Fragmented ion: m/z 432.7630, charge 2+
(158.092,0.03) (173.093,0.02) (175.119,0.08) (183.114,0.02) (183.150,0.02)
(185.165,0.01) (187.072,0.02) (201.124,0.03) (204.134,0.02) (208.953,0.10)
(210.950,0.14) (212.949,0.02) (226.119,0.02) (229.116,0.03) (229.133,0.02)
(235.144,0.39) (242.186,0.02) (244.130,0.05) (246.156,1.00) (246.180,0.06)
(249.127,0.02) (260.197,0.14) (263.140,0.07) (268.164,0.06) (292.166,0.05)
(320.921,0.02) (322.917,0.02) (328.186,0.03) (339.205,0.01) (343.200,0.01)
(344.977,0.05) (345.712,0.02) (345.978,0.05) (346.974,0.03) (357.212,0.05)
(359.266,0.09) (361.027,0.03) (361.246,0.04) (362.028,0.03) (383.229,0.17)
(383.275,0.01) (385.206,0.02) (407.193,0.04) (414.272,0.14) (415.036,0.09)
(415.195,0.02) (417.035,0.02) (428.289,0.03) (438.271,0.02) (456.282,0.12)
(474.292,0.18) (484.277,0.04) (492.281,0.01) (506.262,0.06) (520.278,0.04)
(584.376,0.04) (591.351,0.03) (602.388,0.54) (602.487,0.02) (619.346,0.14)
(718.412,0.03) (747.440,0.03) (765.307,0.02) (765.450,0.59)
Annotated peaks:
  246.180 y2+ +VK
  359.266 y3+ +L
  474.292 y4+ +D
  602.388 y5+ +K
  765.450 y6+ +Y
  383.229 y6++
  263.140 b2+ +VY
  506.262 b4+ +KD
  619.346 b5+ +L
  718.412 b6+ +V
  456.282 y4-H2O+
  584.376 y5-H2O+
  747.440 y6-H2O+
  235.144 a2+
  591.351 a5+
  201.124 internal-DL-CO
  229.116 internal-DL
  244.130 internal-KD
  292.166 internal-YK
  328.186 internal-DLV
  357.212 internal-KDL
  407.193 internal-YKD
  520.278 internal-YKDL
Best candidate: VYKDLVK (secure, 99%)
Mods: none
Formula: C41H69N9O11
Calculated mass: 863.5117 Da
Error: -0.2 ppm
Share of listed intensity explained: 53%
Bonds covered: 6 of 6
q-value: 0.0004
Protein match: Uncharacterized protein (aq_199, O66578)
Neutral mass: 863.511 Da

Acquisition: Source organism: Aquifex aeolicus. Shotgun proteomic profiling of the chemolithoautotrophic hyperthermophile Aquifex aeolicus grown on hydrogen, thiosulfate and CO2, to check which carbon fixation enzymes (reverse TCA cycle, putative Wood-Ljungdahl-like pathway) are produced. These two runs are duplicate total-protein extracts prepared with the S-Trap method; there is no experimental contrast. Sample conditions: strain: VF5; material: cells; medium: SME mineral medium with H2/CO2 and thiosulfate; time: late exponential phase; extract: soluble fraction. The protein sample was treated with trypsin for digestion. Spectra from Q Exactive, fragmentation method HCD.